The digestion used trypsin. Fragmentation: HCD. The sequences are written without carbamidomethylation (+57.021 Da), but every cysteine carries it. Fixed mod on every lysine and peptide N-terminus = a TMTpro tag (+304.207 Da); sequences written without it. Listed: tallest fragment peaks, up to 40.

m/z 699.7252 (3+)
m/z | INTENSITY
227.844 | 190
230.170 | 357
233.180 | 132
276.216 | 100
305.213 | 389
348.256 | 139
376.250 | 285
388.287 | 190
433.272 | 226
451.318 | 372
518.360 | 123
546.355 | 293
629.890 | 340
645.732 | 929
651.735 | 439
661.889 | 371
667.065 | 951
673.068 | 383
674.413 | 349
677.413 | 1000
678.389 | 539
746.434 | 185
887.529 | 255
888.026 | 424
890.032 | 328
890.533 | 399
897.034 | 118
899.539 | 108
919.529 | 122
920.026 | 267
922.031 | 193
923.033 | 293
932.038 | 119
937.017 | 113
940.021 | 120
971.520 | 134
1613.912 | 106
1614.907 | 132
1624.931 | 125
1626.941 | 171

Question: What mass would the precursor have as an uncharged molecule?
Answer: A neutral mass of 2096.154 Da follows from (m/z − 1.00728) × 3.

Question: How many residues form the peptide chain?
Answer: A total of 10 residues.

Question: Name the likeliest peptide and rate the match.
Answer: AGLQM[Oxidation]KS[Phospho]PEK
Conf.: very high
Could also be: none close

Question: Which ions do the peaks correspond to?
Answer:
intact tag: 305.213
a1: 348.256
b1: 376.250
b2: 433.272
y1: 451.318
a3: 518.360
b3: 546.355
b7-H3PO4++: 661.889
p-H3PO4+++: 667.065
b4: 674.413
y3: 677.413
p-CH4SO+++: 678.389
y4-H3PO4: 746.434

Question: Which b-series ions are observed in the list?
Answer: b1, b2, b3 and b4.

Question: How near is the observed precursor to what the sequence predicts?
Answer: Theory gives m/z 699.7247; the error is then +0.7 ppm.

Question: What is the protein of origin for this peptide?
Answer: Pygopus homolog 2 (PYGO2, Q9BRQ0), residues 34 to 43.

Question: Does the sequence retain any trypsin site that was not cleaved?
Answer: The chain stayed uncut after K6, which makes 1.